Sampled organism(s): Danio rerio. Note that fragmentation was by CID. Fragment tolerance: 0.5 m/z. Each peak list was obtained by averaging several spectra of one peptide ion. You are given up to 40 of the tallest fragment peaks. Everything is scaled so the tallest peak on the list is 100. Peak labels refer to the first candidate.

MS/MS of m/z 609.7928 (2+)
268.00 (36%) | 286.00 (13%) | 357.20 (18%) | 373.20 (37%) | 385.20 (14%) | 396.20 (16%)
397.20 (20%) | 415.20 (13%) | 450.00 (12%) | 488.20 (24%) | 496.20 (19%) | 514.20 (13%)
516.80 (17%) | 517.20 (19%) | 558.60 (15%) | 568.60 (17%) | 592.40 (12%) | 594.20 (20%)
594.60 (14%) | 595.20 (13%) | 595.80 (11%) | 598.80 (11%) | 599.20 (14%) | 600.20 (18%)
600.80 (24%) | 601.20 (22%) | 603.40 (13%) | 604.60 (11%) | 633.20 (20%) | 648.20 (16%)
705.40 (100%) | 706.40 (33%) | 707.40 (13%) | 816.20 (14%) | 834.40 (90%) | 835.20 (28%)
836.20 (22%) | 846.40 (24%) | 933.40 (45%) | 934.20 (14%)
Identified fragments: 373.20 (y3), 488.20 (y4), 648.20 (y5), 705.40 (y6), 834.40 (y7), 933.40 (y8), 516.80 (y9^2), 385.20 (b4), 514.20 (b5), 846.40 (b8), 496.20 (b5-H2O), 357.20 (a4), 600.80 (p-H2O^2), 706.40 (y6 iso1)
Rank 1: VSVVEGC[+57.0215]DPTR
Est. probability: 99%
Lower-ranked matches: n/a
Modifications: carbamidomethylation on C7
Molecular formula: C49H83N15O19S
Explained intensity: 52%
Cleavages seen: 7 of 10